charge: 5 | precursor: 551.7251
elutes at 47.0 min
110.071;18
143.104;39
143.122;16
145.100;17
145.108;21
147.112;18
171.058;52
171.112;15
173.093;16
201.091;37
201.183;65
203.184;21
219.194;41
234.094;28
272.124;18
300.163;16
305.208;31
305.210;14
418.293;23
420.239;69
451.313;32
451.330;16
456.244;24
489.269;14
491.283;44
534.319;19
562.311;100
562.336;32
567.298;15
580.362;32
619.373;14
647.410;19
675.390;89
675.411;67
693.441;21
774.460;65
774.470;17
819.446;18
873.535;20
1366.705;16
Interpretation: [+304.2054]-DAALVVAEAVADK[+304.2054]AELEK[+304.2054]
ID confidence: 0.99
Chemical formula: C101[13C]21H208N29[15N]3O38; Calculated mass: 2753.5943 Da; Precursor error: -1.9 ppm; Bonds covered: 9 of 17; Taxon: Mus musculus; Residues whose order the peaks leave open: A7-E15
Interpreted peaks: y1 at 451.313, y2 at 580.362, y3 at 693.441, b1 at 420.239, b2 at 491.283, b3 at 562.311, b4 at 675.390, b5 at 774.470, b6 at 873.535, a3 at 534.319, int(AEA) at 272.124, int(ADK[+304.2054]) at 619.373, whole tag at 305.210

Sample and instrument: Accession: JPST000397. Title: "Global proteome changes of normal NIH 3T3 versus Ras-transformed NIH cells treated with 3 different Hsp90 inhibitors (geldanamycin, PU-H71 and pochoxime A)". The sample was obtained from Mus musculus. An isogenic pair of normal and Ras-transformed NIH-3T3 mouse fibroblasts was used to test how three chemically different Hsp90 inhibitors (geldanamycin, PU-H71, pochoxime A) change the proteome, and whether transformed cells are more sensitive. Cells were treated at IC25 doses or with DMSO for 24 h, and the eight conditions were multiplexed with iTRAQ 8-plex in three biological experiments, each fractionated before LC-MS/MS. Enzyme used for proteolysis: trypsin. MS used: TripleTOF 5600.